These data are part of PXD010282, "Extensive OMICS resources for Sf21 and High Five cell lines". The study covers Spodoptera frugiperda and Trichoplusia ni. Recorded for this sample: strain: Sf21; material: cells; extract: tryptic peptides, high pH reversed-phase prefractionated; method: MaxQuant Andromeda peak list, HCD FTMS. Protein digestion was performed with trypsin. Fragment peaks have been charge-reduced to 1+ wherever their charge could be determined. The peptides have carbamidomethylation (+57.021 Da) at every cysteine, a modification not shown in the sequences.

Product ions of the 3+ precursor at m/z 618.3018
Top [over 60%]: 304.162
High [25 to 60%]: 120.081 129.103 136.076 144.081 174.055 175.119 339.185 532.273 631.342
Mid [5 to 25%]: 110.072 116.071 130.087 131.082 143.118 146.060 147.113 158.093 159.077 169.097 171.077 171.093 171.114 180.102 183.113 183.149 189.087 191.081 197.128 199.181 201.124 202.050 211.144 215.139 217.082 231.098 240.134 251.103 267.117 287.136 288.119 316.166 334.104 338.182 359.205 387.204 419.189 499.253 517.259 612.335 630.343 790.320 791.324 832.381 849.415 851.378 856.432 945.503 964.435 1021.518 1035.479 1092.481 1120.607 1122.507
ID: KTEGTITSADW[+31.9898]VLDER, fairly confident
Theoretical neutral mass: 1851.8850 Da; Mass error: -0.8 ppm; Matched intensity: 40%; Measured neutral mass: 1851.884 Da; Stretches of unproven order: K1-E3, G4-T5
Peak assignments:
304.162  y_2+
175.119  y_1+
532.273  y_4+
631.342  y_5+
419.189  y_3+
964.435  y_7+
517.259  b_5+
832.381  y_6-NH3+
180.102  b_3++
849.415  y_6+
630.343  b_6+
171.093  b_3-H2O++
1035.479  y_8+
158.093  y_1-NH3+
288.119  internal TEG
1122.507  y_9+
287.136  y_2-NH3+
499.253  b_5-H2O+
612.335  b_6-H2O+